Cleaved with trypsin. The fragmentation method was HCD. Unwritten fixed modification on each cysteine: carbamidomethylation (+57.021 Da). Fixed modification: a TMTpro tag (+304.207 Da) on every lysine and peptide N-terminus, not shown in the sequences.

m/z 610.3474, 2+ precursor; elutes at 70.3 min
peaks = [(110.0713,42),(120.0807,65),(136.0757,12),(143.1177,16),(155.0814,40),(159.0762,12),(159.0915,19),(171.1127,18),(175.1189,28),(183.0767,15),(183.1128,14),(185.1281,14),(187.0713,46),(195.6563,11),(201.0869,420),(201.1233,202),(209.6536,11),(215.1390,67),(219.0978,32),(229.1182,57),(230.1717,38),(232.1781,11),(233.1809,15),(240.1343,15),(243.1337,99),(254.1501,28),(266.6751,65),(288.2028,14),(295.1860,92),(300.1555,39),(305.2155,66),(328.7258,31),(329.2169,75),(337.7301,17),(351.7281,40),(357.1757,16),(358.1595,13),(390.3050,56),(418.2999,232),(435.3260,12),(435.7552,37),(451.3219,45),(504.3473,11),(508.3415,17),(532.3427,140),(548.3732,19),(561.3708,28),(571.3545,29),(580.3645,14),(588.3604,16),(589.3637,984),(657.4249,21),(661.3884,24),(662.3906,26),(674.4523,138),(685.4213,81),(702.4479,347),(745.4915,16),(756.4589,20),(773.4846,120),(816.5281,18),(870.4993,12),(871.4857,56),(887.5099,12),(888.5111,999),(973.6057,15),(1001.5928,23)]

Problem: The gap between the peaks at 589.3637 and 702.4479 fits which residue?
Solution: Delta = 113.0842; match: leucine or isoleucine (L/I) (residue mass 113.0841).

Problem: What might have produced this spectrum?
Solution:
1. LNGLADLEA | 99%

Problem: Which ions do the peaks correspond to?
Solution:
  143.12 internal GL-CO
  159.08 internal AD-CO
  171.11 internal GL
  185.13 internal LA
  187.07 internal AD
  201.09 y2-H2O+
  201.12 internal DL-CO
  215.14 internal LE-CO
  219.10 y2+
  229.12 internal DL
  243.13 internal LE
  300.16 internal LAD
  305.22 whole tag
  357.18 internal GLAD
  358.16 internal DLE
  390.31 a1+
  418.30 b1+
  504.35 a2+
  532.34 b2+
  561.37 a3+
  571.35 b3-H2O+
  589.36 b3+
  674.45 a4+
  685.42 b4-NH3+
  702.45 b4+
  745.49 a5+
  756.46 b5-NH3+
  773.48 b5+
  870.50 b6-H2O+
  871.49 b6-NH3+
  888.51 b6+
  973.61 a7+
  1001.59 b7+

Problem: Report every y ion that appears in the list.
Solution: y2.

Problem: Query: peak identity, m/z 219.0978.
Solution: m/z 219.0978 is y2+: the last 2 residues (EA), charge 1+.

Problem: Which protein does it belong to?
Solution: Prolyl endopeptidase-like (PREPL, Q4J6C6), residues 529 to 537.